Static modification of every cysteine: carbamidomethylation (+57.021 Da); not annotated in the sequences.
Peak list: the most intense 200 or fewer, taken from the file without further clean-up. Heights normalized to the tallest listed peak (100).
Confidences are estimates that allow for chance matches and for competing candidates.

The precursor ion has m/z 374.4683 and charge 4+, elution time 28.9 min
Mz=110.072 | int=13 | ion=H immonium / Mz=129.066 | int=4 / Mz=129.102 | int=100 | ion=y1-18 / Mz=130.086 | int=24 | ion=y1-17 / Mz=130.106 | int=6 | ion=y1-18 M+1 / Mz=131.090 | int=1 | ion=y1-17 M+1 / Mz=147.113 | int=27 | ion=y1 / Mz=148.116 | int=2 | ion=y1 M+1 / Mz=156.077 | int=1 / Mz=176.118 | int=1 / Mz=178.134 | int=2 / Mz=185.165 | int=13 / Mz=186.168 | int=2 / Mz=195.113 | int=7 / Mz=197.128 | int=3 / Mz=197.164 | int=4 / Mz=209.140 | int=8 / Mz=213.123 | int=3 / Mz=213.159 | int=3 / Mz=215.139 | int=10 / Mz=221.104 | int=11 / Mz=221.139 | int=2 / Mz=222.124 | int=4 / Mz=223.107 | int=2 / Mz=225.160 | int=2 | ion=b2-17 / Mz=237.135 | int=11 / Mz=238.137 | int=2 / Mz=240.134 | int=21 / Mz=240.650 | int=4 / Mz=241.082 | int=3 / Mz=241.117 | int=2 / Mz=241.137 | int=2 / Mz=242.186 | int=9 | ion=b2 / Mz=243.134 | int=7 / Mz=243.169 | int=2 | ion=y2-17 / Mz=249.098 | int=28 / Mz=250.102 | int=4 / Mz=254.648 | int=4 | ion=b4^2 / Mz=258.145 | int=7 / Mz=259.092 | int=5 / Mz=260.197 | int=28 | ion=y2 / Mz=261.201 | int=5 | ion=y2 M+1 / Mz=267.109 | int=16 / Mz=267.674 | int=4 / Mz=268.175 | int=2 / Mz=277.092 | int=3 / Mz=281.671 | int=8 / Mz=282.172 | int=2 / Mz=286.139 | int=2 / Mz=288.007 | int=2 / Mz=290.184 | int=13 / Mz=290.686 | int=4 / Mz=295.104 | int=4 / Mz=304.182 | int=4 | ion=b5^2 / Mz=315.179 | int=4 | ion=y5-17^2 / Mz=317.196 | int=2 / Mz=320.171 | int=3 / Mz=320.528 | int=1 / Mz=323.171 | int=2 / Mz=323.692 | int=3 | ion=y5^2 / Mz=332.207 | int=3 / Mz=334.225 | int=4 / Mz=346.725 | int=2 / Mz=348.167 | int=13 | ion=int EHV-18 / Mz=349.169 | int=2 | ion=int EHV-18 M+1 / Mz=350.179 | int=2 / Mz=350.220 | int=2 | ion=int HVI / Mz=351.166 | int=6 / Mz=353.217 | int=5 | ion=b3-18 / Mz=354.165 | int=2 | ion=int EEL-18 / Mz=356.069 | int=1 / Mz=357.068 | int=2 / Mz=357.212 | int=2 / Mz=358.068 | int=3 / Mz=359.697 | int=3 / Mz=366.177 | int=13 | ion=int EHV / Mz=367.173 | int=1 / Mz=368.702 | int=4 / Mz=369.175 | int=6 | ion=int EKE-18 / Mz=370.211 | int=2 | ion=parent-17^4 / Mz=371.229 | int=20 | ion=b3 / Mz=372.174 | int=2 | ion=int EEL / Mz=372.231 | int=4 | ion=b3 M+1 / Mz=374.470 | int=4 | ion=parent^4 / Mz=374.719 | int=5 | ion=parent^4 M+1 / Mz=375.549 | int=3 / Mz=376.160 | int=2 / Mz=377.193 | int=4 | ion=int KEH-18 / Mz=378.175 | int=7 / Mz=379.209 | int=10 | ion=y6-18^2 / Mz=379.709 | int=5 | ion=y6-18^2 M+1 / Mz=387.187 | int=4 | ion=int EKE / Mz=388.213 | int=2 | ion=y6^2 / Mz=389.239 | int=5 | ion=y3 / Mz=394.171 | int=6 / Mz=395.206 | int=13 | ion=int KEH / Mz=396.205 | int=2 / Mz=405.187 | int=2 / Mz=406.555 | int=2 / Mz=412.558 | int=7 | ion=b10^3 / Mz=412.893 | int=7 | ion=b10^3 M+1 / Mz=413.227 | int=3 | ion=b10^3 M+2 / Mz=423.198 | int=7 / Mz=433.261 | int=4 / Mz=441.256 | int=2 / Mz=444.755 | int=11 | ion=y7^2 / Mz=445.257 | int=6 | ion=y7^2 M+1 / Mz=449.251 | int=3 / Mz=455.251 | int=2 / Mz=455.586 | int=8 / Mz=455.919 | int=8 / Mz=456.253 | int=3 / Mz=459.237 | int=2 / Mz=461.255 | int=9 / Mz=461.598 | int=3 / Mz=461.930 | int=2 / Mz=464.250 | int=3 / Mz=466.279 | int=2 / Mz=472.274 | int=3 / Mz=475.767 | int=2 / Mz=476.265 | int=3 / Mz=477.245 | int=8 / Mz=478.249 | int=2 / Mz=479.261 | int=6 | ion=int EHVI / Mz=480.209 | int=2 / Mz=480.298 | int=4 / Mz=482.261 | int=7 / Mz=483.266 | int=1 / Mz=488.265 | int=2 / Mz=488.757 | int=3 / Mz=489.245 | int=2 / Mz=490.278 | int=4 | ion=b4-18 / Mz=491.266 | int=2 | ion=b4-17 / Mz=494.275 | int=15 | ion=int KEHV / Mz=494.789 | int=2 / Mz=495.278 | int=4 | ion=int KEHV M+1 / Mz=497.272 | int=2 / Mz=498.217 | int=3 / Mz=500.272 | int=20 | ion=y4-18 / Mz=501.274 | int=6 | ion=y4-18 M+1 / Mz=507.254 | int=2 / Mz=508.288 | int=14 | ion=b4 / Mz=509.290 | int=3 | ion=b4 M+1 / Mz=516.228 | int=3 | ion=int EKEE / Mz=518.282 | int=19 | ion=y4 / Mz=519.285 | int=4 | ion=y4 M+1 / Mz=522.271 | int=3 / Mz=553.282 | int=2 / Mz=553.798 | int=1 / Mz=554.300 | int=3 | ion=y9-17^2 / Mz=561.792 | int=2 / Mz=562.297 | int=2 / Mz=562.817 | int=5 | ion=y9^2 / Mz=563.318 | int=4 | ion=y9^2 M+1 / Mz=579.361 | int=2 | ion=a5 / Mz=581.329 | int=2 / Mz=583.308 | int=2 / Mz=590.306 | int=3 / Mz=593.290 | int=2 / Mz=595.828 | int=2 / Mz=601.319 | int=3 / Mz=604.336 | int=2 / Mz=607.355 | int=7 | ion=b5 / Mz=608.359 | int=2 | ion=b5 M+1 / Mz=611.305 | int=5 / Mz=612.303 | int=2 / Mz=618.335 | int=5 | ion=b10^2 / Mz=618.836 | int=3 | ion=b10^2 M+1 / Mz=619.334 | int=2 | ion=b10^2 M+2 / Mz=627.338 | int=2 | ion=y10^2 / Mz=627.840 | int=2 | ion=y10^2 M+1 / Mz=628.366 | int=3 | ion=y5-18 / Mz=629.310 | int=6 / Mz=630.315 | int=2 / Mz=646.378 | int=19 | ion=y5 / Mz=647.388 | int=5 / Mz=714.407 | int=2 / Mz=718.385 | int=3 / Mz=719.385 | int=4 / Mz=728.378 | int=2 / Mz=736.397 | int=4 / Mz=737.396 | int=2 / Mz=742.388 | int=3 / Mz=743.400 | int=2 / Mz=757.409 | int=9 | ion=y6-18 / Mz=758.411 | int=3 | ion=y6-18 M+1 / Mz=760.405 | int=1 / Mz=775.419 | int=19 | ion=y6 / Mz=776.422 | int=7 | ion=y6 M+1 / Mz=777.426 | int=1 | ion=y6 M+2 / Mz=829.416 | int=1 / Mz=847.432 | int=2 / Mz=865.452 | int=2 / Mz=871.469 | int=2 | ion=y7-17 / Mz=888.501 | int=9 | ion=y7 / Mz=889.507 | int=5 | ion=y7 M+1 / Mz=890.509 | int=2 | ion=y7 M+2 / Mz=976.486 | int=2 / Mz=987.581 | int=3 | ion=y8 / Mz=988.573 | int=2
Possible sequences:
  LKEHVIEKEELK (99%)
Matched intensity: 56% | Backbone bonds with an ion: 10 of 11 | From protein: Trafficking kinesin-binding protein 2 (TRAK2, O60296) | Residues: 298-309

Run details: Organism: Homo sapiens. The proteins underwent trypsin digestion. Note that fragmentation was by HCD.